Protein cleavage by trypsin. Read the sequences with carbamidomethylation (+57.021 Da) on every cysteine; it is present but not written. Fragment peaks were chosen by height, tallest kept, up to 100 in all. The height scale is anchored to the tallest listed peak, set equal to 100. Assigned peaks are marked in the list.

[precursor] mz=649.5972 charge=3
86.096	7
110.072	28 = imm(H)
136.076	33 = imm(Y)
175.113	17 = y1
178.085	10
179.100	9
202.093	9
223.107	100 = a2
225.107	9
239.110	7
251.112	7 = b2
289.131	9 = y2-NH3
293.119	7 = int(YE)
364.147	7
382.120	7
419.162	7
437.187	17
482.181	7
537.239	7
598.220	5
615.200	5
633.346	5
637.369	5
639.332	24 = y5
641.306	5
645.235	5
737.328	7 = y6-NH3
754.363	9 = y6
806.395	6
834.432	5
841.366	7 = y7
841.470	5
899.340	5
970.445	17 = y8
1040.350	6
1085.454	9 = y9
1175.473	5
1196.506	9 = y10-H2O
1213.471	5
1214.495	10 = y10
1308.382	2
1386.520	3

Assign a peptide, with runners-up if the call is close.
1. SYEESHEDESDSVFMR (prob. 99%)

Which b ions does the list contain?
b2.